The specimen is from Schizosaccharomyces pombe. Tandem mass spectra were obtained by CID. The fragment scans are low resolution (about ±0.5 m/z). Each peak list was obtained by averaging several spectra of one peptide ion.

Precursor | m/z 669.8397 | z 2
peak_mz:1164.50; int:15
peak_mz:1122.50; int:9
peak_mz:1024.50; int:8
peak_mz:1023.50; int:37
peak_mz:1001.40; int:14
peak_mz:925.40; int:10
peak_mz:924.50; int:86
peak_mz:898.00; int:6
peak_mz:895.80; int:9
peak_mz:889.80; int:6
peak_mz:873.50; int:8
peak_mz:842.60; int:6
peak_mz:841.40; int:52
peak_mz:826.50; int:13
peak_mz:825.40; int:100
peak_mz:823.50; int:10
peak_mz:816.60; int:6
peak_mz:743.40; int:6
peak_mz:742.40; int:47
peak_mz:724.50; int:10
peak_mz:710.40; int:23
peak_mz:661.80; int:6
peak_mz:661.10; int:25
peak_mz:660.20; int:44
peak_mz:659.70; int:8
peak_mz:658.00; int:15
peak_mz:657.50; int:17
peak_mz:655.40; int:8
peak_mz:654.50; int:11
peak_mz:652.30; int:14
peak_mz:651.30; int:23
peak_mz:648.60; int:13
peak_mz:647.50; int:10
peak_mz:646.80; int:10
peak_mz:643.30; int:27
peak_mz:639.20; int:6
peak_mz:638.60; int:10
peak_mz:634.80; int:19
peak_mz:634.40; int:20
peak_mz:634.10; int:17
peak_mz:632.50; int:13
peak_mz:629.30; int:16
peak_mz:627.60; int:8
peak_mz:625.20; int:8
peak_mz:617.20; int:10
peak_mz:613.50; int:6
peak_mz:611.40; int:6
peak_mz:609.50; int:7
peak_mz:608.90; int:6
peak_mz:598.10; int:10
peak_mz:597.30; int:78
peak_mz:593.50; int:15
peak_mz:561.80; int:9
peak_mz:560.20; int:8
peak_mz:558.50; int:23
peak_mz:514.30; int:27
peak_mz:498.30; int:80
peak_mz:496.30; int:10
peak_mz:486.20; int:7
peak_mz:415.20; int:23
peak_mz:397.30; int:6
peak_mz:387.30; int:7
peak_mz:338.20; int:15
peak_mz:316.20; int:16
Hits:
1. TDVVVDIVC[+57.0215]YR | very strong, 99%
Modified residues: carbamidomethylation on C9; Bond coverage: 9 of 10; From protein: 2-oxoglutarate dehydrogenase, mitochondrial (kgd1, O74378)
Fragment assignments:
338.20 → y2
498.30 → y3
597.30 → y4
710.40 → y5
825.40 → y6
924.50 → y7
1023.50 → y8
1122.50 → y9
561.80 → y9(2+)
316.20 → b3
415.20 → b4
514.30 → b5
629.30 → b6
742.40 → b7
841.40 → b8
1001.40 → b9
1164.50 → b10
397.30 → b4-18
496.30 → b5-18
611.40 → b6-18
823.50 → b8-18
387.30 → a4
743.40 → b7 iso1
826.50 → y6 iso1
842.60 → b8 iso1
925.40 → y7 iso1
1024.50 → y8 iso1